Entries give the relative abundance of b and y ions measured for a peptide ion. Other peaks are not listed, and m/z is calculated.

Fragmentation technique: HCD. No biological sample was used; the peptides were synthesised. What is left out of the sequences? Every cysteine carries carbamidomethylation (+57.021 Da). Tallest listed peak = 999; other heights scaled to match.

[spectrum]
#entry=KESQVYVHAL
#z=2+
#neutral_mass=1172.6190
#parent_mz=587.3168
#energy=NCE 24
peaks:
132.102|20 y1
203.139|80 y2
258.145|20 b2
340.198|250 y3
439.266|70 y4
486.251|959 b8^2
521.769|999 b9^2
572.304|110 b5
602.330|160 y5
701.398|90 y6
735.367|60 b6
829.457|30 y7
834.436|360 b7
916.489|270 y8
971.495|120 b8
1045.531|240 y9

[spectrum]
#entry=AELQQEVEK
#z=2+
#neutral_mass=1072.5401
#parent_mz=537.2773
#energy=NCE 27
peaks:
147.113|180 y1
201.087|999 b2
276.155|280 y2
314.171|190 b3
375.224|170 y3
380.695|70 y6^2
437.237|629 y7^2
442.230|80 b4
501.759|40 y8^2
504.266|210 y4
570.288|40 b5
632.325|509 y5
699.331|50 b6
760.384|529 y6
798.399|60 b7
873.468|929 y7
927.442|30 b8
1002.510|40 y8

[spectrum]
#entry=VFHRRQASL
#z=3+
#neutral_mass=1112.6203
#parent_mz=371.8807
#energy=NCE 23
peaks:
132.102|40 y1
247.144|20 b2
365.720|20 y6^2
412.736|10 b6^2
434.249|559 y7^2
448.254|70 b7^2
491.770|270 b8^2
507.783|999 y8^2

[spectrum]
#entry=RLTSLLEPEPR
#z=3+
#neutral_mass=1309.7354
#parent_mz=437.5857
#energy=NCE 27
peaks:
175.119|20 y1
249.637|340 y4^2
272.172|410 y2
401.214|40 y3
458.272|150 b4
498.267|999 y4
571.356|749 b5
627.310|170 y5
684.440|400 b6
740.394|40 y6
813.483|130 b7

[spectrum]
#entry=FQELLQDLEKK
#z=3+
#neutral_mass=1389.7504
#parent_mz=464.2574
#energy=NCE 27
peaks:
138.108|30 y2^2
147.113|140 y1
259.171|100 y4^2
275.208|350 y2
276.134|539 b2
316.684|70 y5^2
380.714|100 y6^2
404.250|130 y3
405.177|290 b3
437.256|260 y7^2
493.798|270 y8^2
517.334|220 y4
518.261|350 b4
558.319|999 y9^2
622.348|300 y10^2
631.345|110 b5
632.361|579 y5
760.420|320 y6
873.504|190 y7
986.588|40 y8

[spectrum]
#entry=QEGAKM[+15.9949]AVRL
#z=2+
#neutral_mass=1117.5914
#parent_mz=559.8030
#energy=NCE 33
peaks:
132.102|143 y1
258.108|296 b2
288.203|336 y2
367.223|265 y6^2
386.167|112 b4
387.271|214 y3
402.742|122 y7^2
431.252|591 y8^2
458.309|540 y4
494.256|754 b9^2
495.774|255 y9^2
605.344|612 y5
733.439|357 y6
861.497|999 y8

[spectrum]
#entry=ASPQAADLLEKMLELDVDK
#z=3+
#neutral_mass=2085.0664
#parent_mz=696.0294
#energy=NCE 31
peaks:
147.113|354 y1
159.076|290 b2
262.140|258 y2
361.208|290 y3
455.225|32 b5
476.235|129 y4
481.747|32 y8^2
545.794|193 y9^2
589.319|226 y5
666.858|64 y11^2
718.362|258 y6
723.400|258 y12^2
780.913|64 y13^2
816.432|354 y14^2
831.446|451 y7
851.950|999 y15^2
915.979|354 y16^2
962.486|354 y8
964.506|677 y17^2
1090.581|193 y9
1219.624|129 y10
1332.708|32 y11

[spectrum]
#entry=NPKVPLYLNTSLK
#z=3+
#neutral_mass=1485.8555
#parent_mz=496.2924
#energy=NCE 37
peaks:
147.113|696 y1
212.103|91 b2
260.197|363 y2
268.663|121 b5^2
340.198|272 b3
347.229|303 y3
439.266|999 b4
448.277|272 y4
536.319|212 b5
562.320|757 y5
649.403|454 b6
675.404|666 y6
812.466|212 b7
838.467|394 y7
951.551|91 y8

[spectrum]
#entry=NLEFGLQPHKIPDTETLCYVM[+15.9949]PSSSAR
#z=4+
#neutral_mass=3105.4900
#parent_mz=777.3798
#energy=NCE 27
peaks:
175.119|10 y1
228.134|170 b2
302.656|150 y6^2
333.188|10 y3
357.177|90 b3
376.174|130 y7^2
420.220|30 y4
425.708|40 y8^2
504.245|20 b4
507.252|70 y5
561.267|10 b5
604.305|999 y6
639.354|30 b11^2
645.339|20 b17^3
674.351|30 b6
698.682|30 b18^3
751.340|410 y7
753.037|10 b19^3
802.409|40 b7
850.409|110 y8
860.439|20 b15^2
896.433|40 b23^3
910.963|60 b16^2
967.505|120 b17^2
1013.472|60 y9
1036.521|20 b9
1047.520|210 b18^2
1129.052|200 b19^2
1164.616|20 b10
1173.503|40 y10
1178.586|80 b20^2
1252.103|20 b21^2
1277.700|30 b11
1387.634|10 y12

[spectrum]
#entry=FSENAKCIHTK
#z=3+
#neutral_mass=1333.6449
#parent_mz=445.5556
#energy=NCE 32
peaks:
147.113|100 y1
235.108|80 b2
248.160|330 y2
385.219|170 y3
393.718|60 y6^2
429.237|70 y7^2
486.258|260 y8^2
498.303|80 y4
544.253|10 b9^2
549.230|20 b5
550.779|160 y9^2
594.296|999 y10^2
658.334|300 y5
786.429|180 y6
857.466|120 y7
950.440|10 b8
971.509|110 y8

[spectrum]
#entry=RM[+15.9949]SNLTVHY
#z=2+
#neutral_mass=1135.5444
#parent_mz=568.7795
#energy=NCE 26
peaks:
182.081|20 y1
319.140|689 y2
360.179|30 b6^2
418.208|60 y3
478.243|999 b8^2
519.256|30 y4
618.303|40 b5
719.350|90 b6
818.419|699 b7
955.478|10 b8

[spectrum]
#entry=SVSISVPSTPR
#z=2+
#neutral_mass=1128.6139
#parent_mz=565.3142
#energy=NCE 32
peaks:
175.119|10 y1
187.108|230 b2
272.172|30 y2
274.140|150 b3
279.156|50 y5^2
387.224|10 b4
460.251|20 y4
474.256|20 b5
557.304|999 y5
656.373|170 y6
743.405|719 y7
856.489|130 y8
943.521|470 y9